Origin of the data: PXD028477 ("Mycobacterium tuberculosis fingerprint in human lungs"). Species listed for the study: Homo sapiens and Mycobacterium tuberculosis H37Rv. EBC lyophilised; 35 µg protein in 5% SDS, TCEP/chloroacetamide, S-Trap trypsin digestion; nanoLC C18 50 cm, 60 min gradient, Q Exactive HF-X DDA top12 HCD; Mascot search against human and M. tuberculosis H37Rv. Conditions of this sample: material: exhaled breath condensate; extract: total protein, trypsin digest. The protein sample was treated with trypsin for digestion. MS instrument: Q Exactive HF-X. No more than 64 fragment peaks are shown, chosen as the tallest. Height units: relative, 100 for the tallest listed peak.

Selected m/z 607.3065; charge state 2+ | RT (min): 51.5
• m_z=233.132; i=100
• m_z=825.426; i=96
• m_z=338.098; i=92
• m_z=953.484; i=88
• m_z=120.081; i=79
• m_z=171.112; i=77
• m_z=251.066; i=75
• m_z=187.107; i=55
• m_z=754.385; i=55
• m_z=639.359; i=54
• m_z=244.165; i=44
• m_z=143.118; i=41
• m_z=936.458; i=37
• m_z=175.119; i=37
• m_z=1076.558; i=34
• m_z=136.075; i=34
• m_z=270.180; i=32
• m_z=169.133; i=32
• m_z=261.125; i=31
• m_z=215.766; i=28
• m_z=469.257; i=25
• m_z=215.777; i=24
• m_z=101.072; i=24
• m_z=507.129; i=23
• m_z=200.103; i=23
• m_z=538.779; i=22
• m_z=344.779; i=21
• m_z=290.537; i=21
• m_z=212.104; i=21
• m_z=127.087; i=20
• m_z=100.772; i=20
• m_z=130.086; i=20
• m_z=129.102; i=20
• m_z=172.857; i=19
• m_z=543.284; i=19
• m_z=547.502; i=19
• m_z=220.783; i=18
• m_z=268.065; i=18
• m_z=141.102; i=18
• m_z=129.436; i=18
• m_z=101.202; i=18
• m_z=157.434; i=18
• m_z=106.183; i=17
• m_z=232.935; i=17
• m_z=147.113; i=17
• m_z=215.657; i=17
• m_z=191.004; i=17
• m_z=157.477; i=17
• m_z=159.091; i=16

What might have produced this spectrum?
1. M(ox)LQADGIFFR [almost certain, 99%]

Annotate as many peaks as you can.
101.072,Q immonium
120.081,F immonium
175.119,y1
233.132,a2
261.125,b2
469.257,y3
639.359,y5
754.385,y6
825.426,y7
936.458,y8-NH3
953.484,y8

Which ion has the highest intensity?
m/z 233.132, ion a2, the first 2 residues (ML), charge 1+, minus CO.

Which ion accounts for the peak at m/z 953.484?
The peak at m/z 953.484 is the ion y8, which here means the last 8 residues (QADGIFFR), charge 1+.

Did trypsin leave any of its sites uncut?
No, none.

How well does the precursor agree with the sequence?
The m/z should be 607.3053 in theory, so the error is +1.9 ppm.